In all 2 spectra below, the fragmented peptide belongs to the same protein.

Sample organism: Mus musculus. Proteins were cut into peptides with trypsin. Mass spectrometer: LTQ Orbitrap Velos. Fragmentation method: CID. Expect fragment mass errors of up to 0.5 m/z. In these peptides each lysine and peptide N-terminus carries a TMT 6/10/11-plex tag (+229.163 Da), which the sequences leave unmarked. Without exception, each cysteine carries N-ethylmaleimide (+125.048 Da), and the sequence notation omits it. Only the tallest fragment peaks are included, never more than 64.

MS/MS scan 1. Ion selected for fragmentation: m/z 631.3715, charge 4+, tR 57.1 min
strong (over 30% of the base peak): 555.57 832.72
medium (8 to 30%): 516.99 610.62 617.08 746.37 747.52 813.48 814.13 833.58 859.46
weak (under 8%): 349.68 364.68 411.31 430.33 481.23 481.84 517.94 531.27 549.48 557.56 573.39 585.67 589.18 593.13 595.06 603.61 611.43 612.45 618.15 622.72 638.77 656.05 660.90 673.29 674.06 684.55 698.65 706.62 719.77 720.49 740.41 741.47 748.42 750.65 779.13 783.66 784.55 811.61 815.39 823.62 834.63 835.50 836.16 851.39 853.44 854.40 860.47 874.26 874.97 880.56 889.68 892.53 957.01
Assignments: y(3) +HVR (411.31); y(6) +ETV (740.41); y(7) +L (853.44); y(12)²⁺ (832.72); y(12)³⁺ (555.57); b(3) +LGM (531.27); b(5) +SQ (746.37); b(6) +I (859.46); y(6) 13C (741.47); b(5) 13C (747.52); b(6) 13C (860.47)
Proposed sequence: LGMSQIPQKDLLETVHVR
Certainty: very strong
Alternatives: none close

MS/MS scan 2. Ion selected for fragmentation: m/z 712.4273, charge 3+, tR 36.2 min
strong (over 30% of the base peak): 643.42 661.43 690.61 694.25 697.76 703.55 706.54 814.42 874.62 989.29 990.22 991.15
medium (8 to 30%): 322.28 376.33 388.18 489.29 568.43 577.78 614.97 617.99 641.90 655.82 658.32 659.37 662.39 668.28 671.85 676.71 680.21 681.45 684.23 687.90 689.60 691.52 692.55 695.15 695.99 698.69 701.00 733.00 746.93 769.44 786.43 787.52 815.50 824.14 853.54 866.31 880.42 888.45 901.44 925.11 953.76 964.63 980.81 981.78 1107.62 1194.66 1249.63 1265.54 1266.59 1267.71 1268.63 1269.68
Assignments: y(1) +K (376.33); y(2) +L (489.29); y(4) +PG (643.42); y(6) +PL (853.54); y(7) +Q (981.78); y(9)²⁺ +PR (617.99); y(10)²⁺ +S (661.43); y(12)²⁺ +SE (769.44); y(14)²⁺ +PI (874.62); y(15)²⁺ +T (925.11); b(2) +GT (388.18); b(6) (814.42); b(7) +S (901.44); b(9)²⁺ +PR (577.78); b(10)²⁺ +Q (641.90); b(11)²⁺ +P (690.61); b(12)²⁺ +L (746.93); b(14)²⁺ +PG (824.14); b(15)²⁺ +L (880.42); y(7)-NH3 (964.63); b(13)-H2O²⁺ or a(6) (786.43); precursor-H2O³⁺ (706.54); b(6) 13C (815.50)
Proposed sequence: GTPISESPRQPLPGLK
Certainty: very strong
Alternatives: none close

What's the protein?
Utrophin (Utrn, E9Q6R7).